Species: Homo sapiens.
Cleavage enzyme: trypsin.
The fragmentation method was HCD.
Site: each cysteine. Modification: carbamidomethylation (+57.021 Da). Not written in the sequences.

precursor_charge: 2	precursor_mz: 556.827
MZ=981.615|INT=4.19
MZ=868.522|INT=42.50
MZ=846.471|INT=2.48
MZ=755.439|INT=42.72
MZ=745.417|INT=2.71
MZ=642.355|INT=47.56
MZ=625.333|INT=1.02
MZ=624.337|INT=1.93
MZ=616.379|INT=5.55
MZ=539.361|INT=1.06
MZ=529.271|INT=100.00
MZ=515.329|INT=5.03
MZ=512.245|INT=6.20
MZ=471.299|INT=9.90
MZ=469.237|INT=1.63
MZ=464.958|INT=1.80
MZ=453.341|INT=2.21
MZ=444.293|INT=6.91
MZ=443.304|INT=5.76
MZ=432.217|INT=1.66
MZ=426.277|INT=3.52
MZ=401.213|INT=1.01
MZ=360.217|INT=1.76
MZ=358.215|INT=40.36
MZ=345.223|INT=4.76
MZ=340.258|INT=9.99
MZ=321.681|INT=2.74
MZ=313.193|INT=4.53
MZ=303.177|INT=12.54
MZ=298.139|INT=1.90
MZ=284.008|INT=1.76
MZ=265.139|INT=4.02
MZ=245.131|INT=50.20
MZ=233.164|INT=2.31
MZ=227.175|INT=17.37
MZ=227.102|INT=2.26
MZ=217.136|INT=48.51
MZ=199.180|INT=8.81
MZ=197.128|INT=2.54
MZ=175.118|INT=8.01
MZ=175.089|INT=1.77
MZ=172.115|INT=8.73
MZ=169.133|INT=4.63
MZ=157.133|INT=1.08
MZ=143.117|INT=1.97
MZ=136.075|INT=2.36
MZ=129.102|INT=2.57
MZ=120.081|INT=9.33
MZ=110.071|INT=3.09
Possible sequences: {"MLLLLPEAGR": 0.99}
Elemental formula: C50H89N13O13S | Theoretical neutral mass: 1111.6424 Da | Protein: von Willebrand factor C and EGF domain-containing protein (VWCE, Q96DN2) | Measured neutral mass: 1111.639 Da
Fragment ions:
MZ=981.615|INT=4.19 (y9)
MZ=868.522|INT=42.50 (y8)
MZ=846.471|INT=2.48 (unknown)
MZ=755.439|INT=42.72 (y7)
MZ=745.417|INT=2.71 (unknown)
MZ=642.355|INT=47.56 (y6)
MZ=625.333|INT=1.02 (y6-NH3)
MZ=624.337|INT=1.93 (unknown)
MZ=616.379|INT=5.55 (unknown)
MZ=539.361|INT=1.06 (unknown)
MZ=529.271|INT=100.00 (y5)
MZ=515.329|INT=5.03 (unknown)
MZ=512.245|INT=6.20 (y5-NH3)
MZ=471.299|INT=9.90 (b4)
MZ=469.237|INT=1.63 (unknown)
MZ=464.958|INT=1.80 (unknown)
MZ=453.341|INT=2.21 (LLLL internal)
MZ=444.293|INT=6.91 (unknown)
MZ=443.304|INT=5.76 (a4)
MZ=432.217|INT=1.66 (y4)
MZ=426.277|INT=3.52 (unknown)
MZ=401.213|INT=1.01 (unknown)
MZ=360.217|INT=1.76 (unknown)
MZ=358.215|INT=40.36 (b3)
MZ=345.223|INT=4.76 (unknown)
MZ=340.258|INT=9.99 (LLL internal)
MZ=321.681|INT=2.74 (y6^2)
MZ=313.193|INT=4.53 (unknown)
MZ=303.177|INT=12.54 (y3)
MZ=298.139|INT=1.90 (PEA internal)
MZ=284.008|INT=1.76 (unknown)
MZ=265.139|INT=4.02 (y5^2)
MZ=245.131|INT=50.20 (b2)
MZ=233.164|INT=2.31 (unknown)
MZ=227.175|INT=17.37 (LL internal)
MZ=227.102|INT=2.26 (PE internal)
MZ=217.136|INT=48.51 (a2)
MZ=199.180|INT=8.81 (LL-CO internal)
MZ=197.128|INT=2.54 (unknown)
MZ=175.118|INT=8.01 (y1)
MZ=175.089|INT=1.77 (unknown)
MZ=172.115|INT=8.73 (unknown)
MZ=169.133|INT=4.63 (unknown)
MZ=157.133|INT=1.08 (unknown)
MZ=143.117|INT=1.97 (unknown)
MZ=136.075|INT=2.36 (unknown)
MZ=129.102|INT=2.57 (unknown)
MZ=120.081|INT=9.33 (unknown)
MZ=110.071|INT=3.09 (unknown)